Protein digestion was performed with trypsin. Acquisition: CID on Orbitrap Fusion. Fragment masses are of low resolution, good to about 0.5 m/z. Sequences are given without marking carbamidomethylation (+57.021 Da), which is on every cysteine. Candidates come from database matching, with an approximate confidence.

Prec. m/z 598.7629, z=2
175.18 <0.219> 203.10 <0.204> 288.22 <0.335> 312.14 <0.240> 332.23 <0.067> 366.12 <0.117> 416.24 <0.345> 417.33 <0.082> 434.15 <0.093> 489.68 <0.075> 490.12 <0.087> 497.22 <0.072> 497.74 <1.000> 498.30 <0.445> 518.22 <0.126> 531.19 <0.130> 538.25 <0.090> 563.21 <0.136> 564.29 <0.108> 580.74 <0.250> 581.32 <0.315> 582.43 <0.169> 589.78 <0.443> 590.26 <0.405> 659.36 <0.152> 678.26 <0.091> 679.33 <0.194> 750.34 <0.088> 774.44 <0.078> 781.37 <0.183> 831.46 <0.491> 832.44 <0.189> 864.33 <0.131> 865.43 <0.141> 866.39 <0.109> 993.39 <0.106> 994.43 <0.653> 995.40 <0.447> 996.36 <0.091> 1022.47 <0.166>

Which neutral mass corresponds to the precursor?
By the relation M = (m/z − 1.00728) × 2, M is 1195.511 Da.

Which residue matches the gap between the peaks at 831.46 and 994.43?
The distance between the peaks is 162.97, which fits the residue mass of tyrosine (Y), 163.06.

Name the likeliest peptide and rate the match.
AMYGDQDPATK, confident

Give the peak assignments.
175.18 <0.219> [a2] 203.10 <0.204> [b2] 288.22 <0.335> [?] 312.14 <0.240> [?] 332.23 <0.067> [?] 366.12 <0.117> [b3] 416.24 <0.345> [y4] 417.33 <0.082> [y4 isotope] 434.15 <0.093> [?] 489.68 <0.075> [?] 490.12 <0.087> [?] 497.22 <0.072> [?] 497.74 <1.000> [y9^2] 498.30 <0.445> [?] 518.22 <0.126> [?] 531.19 <0.130> [y5] 538.25 <0.090> [b5] 563.21 <0.136> [y10^2] 564.29 <0.108> [?] 580.74 <0.250> [?] 581.32 <0.315> [?] 582.43 <0.169> [?] 589.78 <0.443> [p-H2O^2] 590.26 <0.405> [?] 659.36 <0.152> [y6] 678.26 <0.091> [?] 679.33 <0.194> [?] 750.34 <0.088> [?] 774.44 <0.078> [y7] 781.37 <0.183> [b7] 831.46 <0.491> [y8] 832.44 <0.189> [y8 isotope] 864.33 <0.131> [?] 865.43 <0.141> [?] 866.39 <0.109> [?] 993.39 <0.106> [?] 994.43 <0.653> [y9] 995.40 <0.447> [y9 isotope] 996.36 <0.091> [?] 1022.47 <0.166> [a10]

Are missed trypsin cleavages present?
There are none.

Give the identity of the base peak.
Assignment for m/z 497.74: y9^2, i.e. the last 9 residues (YGDQDPATK), charge 2+.

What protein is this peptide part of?
TPM domain-containing protein (AB1Y20_005930, A0AB34J340), residues 214 to 224.

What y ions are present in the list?
y4, y5, y6, y7, y8, y9 and y10.